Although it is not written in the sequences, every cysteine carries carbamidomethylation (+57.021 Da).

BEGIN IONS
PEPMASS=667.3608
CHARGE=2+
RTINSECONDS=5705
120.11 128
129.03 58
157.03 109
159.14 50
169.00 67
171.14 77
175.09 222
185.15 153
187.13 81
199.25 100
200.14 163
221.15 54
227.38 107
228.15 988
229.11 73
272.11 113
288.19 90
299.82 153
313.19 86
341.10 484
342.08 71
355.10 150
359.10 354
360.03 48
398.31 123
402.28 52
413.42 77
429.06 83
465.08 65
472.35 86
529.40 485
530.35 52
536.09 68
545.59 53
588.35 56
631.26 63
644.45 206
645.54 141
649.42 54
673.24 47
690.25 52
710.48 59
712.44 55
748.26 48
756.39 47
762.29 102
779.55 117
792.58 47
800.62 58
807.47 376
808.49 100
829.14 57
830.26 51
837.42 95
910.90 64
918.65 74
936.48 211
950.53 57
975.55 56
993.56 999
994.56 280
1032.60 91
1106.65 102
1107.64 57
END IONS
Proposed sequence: [Carbamyl]-AIIGEYDGLAIR - 85%
Modifications: carbamylation on the N-terminus
Calculated monoisotopic mass: 1332.7038 Da
Error: +2.5 ppm
Bonds covered: 10 of 11
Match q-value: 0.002
Neutral mass: 1332.707 Da
Order taken from the database: A1-I2
Labelled peaks: 175.09 y1; 288.19 y2; 359.10 y3; 472.35 y4; 529.40 y5; 644.45 y6; 807.47 y7; 936.48 y8; 993.56 y9; 1106.65 y10; 228.15 b2; 341.10 b3; 398.31 b4; 690.25 b6; 200.14 a2; 313.19 a3; 360.03 y3 M+1; 530.35 y5 M+1; 808.49 y7 M+1; 994.56 y9 M+1; 1107.64 y10 M+1

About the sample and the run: The study covers Rhizobium sp. Leaf68 and Sphingomonas sp. Leaf257. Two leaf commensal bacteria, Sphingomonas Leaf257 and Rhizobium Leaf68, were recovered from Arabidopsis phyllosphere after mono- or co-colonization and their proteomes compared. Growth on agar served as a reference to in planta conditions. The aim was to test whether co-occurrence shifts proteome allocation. The digest was prepared with trypsin. Spectra were acquired by HCD fragmentation; the instrument was Orbitrap Fusion. MS2 resolution: low (0.5 m/z tolerance).